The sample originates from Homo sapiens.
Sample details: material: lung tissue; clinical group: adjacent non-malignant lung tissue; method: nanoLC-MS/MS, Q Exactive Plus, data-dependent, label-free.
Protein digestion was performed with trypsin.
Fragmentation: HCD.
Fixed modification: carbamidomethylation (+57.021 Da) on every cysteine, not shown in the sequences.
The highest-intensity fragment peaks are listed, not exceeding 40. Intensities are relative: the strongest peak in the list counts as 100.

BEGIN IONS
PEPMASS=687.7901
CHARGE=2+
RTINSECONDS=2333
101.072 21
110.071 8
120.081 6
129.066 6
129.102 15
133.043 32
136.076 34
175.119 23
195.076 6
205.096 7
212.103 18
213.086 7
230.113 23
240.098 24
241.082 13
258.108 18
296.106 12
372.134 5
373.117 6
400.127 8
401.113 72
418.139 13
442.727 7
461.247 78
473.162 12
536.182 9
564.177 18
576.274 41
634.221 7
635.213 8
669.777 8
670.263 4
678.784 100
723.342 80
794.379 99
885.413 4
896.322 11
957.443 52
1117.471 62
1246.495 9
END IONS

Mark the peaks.
175.119,y1 +R
461.247,y4 +GTQ
576.274,y5 +N(+0.98)
723.342,y6 +F
794.379,y7 +A
957.443,y8 +Y
1117.471,y9 +C
258.108,b2 +QE
418.139,b3 +C
240.098,b2-18
241.082,b2-17
400.127,b3-18
401.113,b3-17
564.177,b4-17
635.213,b5-17
896.322,b7-18
101.072,a1
230.113,a2
678.784,precursor-18(2+)
120.081,immonium F
133.043,immonium C(cam)
136.076,immonium Y

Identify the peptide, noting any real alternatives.
QECYAFN(+0.98)GTQR [99%]

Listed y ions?
y1, y4, y5, y6, y7, y8 and y9.

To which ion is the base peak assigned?
The ion precursor-18(2+) gives the peak at m/z 678.784; it corresponds to the whole peptide after loss of water.